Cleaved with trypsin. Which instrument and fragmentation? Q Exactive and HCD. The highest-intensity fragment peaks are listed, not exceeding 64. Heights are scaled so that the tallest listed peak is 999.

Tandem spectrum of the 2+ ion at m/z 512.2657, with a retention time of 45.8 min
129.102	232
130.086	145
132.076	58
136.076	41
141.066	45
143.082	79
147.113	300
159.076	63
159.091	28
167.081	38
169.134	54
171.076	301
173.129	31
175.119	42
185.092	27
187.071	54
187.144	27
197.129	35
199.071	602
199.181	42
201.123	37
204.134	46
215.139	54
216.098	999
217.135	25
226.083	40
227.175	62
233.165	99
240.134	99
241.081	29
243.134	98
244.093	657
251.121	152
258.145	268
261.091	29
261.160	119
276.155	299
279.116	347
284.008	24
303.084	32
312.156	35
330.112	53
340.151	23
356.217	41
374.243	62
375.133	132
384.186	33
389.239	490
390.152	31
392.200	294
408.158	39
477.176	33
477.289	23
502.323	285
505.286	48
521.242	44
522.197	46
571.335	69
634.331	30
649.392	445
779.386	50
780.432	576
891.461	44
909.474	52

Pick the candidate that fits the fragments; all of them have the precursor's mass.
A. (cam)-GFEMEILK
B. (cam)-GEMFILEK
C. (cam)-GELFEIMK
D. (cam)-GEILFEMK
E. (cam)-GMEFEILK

(cam)-GEMFILEK, candidate B.

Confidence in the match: 85%
Peak assignments:
y1-H2O: 129.102
y1-NH3: 130.086
y1: 147.113
IL-CO internal: 199.181
LE-CO internal: 215.139
a2: 216.098
b2-H2O: 226.083
IL internal: 227.175
FI-CO internal: 233.165
LE internal: 243.134
b2: 244.093
MF-CO internal: 251.121
y2-H2O: 258.145
EM internal: 261.091
FI internal: 261.160
y2: 276.155
MF internal: 279.116
ILE internal: 356.217
FIL internal: 374.243
b3: 375.133
y3: 389.239
MFI internal: 392.200
EMF internal: 408.158
y4: 502.323
MFIL internal: 505.286
EMFI internal: 521.242
b4: 522.197
y5: 649.392
y6: 780.432
y7-H2O: 891.461
y7: 909.474